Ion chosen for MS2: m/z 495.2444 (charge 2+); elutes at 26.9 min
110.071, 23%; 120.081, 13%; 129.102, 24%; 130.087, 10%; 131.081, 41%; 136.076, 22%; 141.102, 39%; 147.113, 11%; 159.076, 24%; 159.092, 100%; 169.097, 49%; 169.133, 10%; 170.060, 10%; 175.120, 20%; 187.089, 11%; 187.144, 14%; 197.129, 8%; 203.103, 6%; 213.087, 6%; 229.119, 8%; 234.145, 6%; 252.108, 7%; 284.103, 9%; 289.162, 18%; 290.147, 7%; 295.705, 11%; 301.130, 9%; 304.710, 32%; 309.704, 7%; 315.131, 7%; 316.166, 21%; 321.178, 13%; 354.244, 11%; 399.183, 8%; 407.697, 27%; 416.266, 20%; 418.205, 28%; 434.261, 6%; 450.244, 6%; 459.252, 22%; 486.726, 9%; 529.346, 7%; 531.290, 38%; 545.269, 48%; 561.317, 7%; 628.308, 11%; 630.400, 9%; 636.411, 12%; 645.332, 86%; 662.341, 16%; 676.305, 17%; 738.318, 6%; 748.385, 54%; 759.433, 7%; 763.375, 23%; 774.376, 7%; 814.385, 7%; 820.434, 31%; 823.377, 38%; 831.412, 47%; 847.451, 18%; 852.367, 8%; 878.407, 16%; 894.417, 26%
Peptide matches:
* SAWNLENR, probability 99%
Formula: C42H64N14O14; Calculated mass: 988.4726 Da; Explained intensity: 36%; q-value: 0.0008; Measured neutral mass: 988.474 Da; Termini: one end was not made by the enzyme; Order taken from the database: S1-A2
Ions assigned: Imm-W 159.092; y5 645.332; y6 831.412; a2 131.081; y4 531.290; y3 418.205; y6-NH3++ 407.697; b2 159.076; y1 175.120; y2 289.162; y5-NH3 628.308; precursor-NH3++ 486.726; y6-NH3 814.385

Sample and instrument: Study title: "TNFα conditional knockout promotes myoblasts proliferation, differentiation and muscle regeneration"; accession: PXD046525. Species of origin: Mus musculus. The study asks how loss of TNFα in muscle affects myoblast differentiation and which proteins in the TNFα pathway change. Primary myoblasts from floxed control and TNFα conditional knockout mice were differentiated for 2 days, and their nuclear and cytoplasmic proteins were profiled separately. Experimental condition: material: primary myoblasts; genotype: floxed control (Tnf flox); time: 2 days differentiation; extract: cytoplasmic protein fraction. Proteins were subjected to digestion with trypsin. Acquired on Orbitrap Exploris 480 with HCD.